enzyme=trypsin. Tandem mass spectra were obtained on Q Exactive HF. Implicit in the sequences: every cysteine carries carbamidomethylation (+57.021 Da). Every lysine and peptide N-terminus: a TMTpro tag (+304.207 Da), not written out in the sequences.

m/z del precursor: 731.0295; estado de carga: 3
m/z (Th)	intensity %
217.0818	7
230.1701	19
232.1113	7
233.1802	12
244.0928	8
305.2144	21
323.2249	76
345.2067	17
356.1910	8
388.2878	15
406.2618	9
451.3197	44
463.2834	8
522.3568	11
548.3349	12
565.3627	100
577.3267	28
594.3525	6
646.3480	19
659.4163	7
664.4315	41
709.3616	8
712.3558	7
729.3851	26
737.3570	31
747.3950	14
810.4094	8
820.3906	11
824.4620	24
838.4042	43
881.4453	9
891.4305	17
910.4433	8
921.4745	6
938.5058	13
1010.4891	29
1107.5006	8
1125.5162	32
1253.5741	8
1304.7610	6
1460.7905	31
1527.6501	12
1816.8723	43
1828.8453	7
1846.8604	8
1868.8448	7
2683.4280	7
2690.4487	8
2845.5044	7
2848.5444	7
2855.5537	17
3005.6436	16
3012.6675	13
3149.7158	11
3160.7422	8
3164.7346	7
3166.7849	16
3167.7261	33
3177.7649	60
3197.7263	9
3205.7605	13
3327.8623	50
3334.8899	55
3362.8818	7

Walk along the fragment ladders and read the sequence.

From precursor m/z 731.0295 and charge 3+, the neutral mass comes to 2190.067 Da.

y series, reading in from the C-terminus, initial value water plus a proton (19.018):
y1 451.3197: +432.3019 = K(+304.21)
y2 565.3627: +114.0430 = N
y3 664.4315: +99.0688 = V
y4 824.4620: +160.0305 = C(+57.02)
y5 938.5058: +114.0438 = N
Subtract the last y ion from the whole peptide (MH+): 1252.57 = a stretch that the mass alone does not identify

The b series is read from the N-terminus and starts from a proton (1.007):
b1 406.2618: +405.2545 = T with the terminal +304.21
b2 463.2834: +57.0216 = G
b3 577.3267: +114.0433 = N
b4 737.3570: +160.0303 = C(+57.02)
b5 838.4042: +101.0472 = T
b7 1010.4891: +172.0849 = a gap that fits A + T (order open)
b8 1125.5162: +115.0271 = D
b9 1253.5741: +128.0579 = Q
b11 1527.6501: +274.0760 = a gap that fits C(+57.02) + N (order open)
MH+ - H2O - last b ion: 645.41 = a stretch that the mass alone does not identify

So far the sequence reads TGNCT<gap 172.0849>DQNCVNK, with masses in place of the unread parts.

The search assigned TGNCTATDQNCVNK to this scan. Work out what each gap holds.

AT weighs 172.085, for the gap of 172.0849.
Calculated mass 2190.065 Da; observed 2190.067 Da.

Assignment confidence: almost certain
Peak assignments: 451.3197 y1, 565.3627 y2, 664.4315 y3, 824.4620 y4, 938.5058 y5, 406.2618 b1, 463.2834 b2, 577.3267 b3, 737.3570 b4, 838.4042 b5, 1010.4891 b7, 1125.5162 b8, 1253.5741 b9, 1527.6501 b11, 548.3349 y2-NH3, 921.4745 y5-NH3, 820.3906 b5-H2O, 891.4305 b6-H2O, 1107.5006 b8-H2O, 709.3616 a4, 810.4094 a5, 305.2144 whole tag